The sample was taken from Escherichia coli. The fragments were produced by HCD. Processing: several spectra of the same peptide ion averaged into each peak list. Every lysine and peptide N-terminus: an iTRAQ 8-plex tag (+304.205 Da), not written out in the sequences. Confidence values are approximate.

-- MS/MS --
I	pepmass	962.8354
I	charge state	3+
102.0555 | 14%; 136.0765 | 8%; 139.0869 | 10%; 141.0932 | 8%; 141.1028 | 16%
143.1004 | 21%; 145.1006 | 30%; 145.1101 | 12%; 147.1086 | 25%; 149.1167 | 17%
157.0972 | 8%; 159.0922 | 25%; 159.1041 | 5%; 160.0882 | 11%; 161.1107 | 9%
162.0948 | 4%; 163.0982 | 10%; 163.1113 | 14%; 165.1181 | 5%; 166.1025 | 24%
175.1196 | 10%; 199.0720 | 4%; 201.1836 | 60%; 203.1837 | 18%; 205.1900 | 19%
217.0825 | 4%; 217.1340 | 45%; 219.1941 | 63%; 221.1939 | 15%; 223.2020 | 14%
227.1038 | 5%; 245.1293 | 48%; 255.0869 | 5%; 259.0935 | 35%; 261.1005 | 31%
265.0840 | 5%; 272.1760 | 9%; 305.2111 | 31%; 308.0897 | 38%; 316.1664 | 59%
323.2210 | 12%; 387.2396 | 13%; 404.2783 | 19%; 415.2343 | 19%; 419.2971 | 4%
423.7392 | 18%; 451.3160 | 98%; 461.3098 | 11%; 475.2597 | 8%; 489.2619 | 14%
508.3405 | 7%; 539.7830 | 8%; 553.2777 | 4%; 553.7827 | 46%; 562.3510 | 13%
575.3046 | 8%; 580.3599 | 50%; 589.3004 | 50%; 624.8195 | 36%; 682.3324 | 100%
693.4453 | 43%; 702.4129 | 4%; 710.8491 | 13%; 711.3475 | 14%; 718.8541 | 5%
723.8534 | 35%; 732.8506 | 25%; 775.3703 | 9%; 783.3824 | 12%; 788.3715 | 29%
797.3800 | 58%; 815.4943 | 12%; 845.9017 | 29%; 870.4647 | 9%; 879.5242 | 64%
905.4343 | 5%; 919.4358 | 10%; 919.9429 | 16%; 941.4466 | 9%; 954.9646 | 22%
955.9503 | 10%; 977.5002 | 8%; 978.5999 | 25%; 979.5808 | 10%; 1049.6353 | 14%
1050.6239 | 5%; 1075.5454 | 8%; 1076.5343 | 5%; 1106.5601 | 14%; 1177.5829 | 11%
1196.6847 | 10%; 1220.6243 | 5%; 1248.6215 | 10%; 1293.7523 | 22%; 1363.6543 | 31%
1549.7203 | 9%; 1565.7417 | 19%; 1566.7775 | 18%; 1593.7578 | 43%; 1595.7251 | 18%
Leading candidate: RQQEMEAADTEPFAVWLEK
Assignment confidence: 99%
Lower-ranked matches: nothing close
PTMs: only the fixed ones
Molecular formula: C114[13C]14H200N32[15N]2O39S
Theoretical neutral mass: 2885.4843 Da
Explained intensity: 61%
From protein: Glutamate--cysteine ligase (gshA, P0A6W9)
Location: 498-516
Residues the ladder does not order: Q2-E4
Annotation: 682.33 = b9++; 451.32 = y1; 879.52 = y4; 316.17 = internal-PFA; 797.38 = b11++; 589.30 = b7++; 580.36 = y2; 245.13 = internal-PF; 553.78 = b6++; 217.13 = internal-PF-CO; 693.45 = y3; 1593.76 = b11; 624.82 = b8++; 723.85 = b10-H2O++; 305.21 = tag ion; 1363.65 = b9; 788.37 = b11-H2O++; 845.90 = b12++; 732.85 = b10++; 978.60 = y5; 159.09 = immonium W; 954.96 = b14++; 1293.75 = y8; 1565.74 = a11; 415.23 = b4-NH3++; 423.74 = b4++; 919.94 = b13++ isotope; 1106.56 = b6; 1049.64 = y6; 489.26 = b5++; 102.06 = immonium E; 562.35 = y2-H2O; 1177.58 = b7; 461.31 = b1; 919.44 = b13++; 1248.62 = b8; 1196.68 = y7; 977.50 = b5; 227.10 = internal-EP; 1050.62 = y6 isotope; 1076.53 = y16-H2O++; 1220.62 = a8; 217.08 = internal-DT; 199.07 = internal-DT-H2O